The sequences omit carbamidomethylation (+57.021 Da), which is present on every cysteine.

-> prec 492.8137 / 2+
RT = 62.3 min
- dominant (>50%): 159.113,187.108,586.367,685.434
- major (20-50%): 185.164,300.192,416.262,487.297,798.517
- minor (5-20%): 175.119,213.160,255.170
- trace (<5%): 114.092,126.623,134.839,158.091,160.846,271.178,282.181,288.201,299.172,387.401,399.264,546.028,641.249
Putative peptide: SVLVVAGALR, 0.99
Modifications: none | Elemental formula: C44H81N13O12 | Calculated monoisotopic mass: 983.6128 Da | Precursor mass error: +0.1 ppm | Matched intensity: 95% | Backbone bonds with an ion: 7 of 9 | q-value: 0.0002 | Source protein: Male fertility factor kl5 (kl-5, Q5LJN5) | Species: Drosophila melanogaster
Matched peaks: 175.119 (y1), 288.201 (y2), 416.262 (y4), 487.297 (y5), 586.367 (y6), 685.434 (y7), 798.517 (y8), 187.108 (b2), 300.192 (b3), 399.264 (b4), 158.091 (y1-17), 271.178 (y2-17), 282.181 (b3-18), 159.113 (a2), 185.164 (internal VL-28), 213.160 (internal VL), 299.172 (internal VAGA)

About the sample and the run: The sample derives from Drosophila melanogaster. Conditions of this sample: strain: w1118; material: sperm from seminal vesicles; time: 7 days old; medium: cornmeal medium. The digest was prepared with trypsin. Acquired on Q Exactive.